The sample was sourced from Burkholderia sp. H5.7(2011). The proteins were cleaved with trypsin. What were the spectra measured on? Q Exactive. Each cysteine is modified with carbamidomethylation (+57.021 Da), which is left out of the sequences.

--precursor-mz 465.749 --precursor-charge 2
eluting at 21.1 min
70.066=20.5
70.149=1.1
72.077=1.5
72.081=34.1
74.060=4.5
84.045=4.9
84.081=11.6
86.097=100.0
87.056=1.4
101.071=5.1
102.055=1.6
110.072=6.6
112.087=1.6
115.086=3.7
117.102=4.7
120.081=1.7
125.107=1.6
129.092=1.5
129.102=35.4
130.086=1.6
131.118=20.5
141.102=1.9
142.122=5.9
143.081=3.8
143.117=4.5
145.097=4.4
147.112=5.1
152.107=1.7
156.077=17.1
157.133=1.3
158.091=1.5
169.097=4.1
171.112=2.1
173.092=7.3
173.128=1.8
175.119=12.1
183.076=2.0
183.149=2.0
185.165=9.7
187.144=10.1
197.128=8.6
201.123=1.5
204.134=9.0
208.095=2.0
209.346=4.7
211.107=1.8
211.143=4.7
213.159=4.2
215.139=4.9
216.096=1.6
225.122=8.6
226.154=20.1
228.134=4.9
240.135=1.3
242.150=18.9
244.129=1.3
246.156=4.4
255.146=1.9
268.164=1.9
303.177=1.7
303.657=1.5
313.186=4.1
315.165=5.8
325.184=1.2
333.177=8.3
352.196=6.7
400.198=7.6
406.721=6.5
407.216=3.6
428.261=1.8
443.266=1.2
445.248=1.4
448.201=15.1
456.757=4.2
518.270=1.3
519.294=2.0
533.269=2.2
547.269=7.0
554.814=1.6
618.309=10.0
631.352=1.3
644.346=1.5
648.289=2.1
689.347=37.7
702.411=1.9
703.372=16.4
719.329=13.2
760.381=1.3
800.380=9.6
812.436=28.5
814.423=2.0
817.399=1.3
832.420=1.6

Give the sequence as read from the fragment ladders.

Precursor (2+) at m/z 465.749: neutral mass 929.483 Da.

Take water plus a proton (19.018) as the start and read the y series from the C-terminus:
y1 147.112: +128.094 = K
y2 204.134: +57.022 = G
y3 333.177: +129.043 = E
y4 448.201: +115.024 = D
y5 547.269: +99.068 = V
y6 618.309: +71.040 = A
y7 689.347: +71.038 = A
y8 817.399: +128.052 = Q
Last y ion to whole peptide (MH+): 113.09 = L/I

From a start of one proton (1.007), the b ions read from the N-terminal end:
b2 242.150: +241.143 = maybe L/I + Q; order not shown
b3 313.186: +71.036 = A

The peptide assignment is LQAAVDEGK, for which the calculated mass is 929.482 Da. The masses do not tell L from I, so that choice is not read from the ladders.

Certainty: almost certain, 99%
Assignments: Imm-V 72.081, Imm-E-H2O 84.045, Imm-K-NH3 84.081, Imm-L/I 86.097, Imm-Q 101.071, Imm-E 102.055, int. AA-CO 115.086, y1-H2O 129.102, y1-NH3 130.086, int. AA 143.081, int. AV-CO 143.117, y1 147.112, int. AV 171.112, y2 204.134, b2-NH3 225.122, b2 242.150, b3 313.186, y3-H2O 315.165, y3 333.177, y8-H2O++ 400.198, y4 448.201, y5 547.269, y6 618.309, y7 689.347, y8-NH3 800.380, y8 817.399